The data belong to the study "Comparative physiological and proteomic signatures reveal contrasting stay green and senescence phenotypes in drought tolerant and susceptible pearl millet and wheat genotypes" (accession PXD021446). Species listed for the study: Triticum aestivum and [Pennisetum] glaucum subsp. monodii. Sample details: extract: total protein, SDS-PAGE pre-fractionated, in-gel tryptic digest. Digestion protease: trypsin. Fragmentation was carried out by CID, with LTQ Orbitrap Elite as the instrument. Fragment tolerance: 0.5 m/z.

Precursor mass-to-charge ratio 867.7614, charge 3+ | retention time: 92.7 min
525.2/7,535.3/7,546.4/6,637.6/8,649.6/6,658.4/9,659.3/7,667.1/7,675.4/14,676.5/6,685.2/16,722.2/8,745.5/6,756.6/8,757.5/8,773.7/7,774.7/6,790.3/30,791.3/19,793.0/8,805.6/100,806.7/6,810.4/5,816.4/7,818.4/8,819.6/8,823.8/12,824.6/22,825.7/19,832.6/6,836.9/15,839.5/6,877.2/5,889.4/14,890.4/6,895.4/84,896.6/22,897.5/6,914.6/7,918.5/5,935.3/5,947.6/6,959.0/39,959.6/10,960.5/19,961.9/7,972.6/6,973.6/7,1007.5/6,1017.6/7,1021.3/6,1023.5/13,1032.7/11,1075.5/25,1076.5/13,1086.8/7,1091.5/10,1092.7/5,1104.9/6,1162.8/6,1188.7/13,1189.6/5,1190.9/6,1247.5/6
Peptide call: EEPEAEPLPPPVQLGEVDEEELR
Confidence: 0.99
Monoisotopic mass: 2600.2494 Da
Precursor error: +5.0 ppm
Share of listed intensity explained: 50%
Peak annotations: 675.4 y(5); 676.5 y(5) M+1; 685.2 b(6); 790.3 y(6); 791.3 y(6) M+1; 805.6 y(14)(2+); 889.4 y(7); 890.4 y(7) M+1; 895.4 b(8); 896.6 b(8) M+1; 959.0 y(17)(2+); 1023.5 y(18)(2+); 1075.5 y(9); 1076.5 y(9) M+1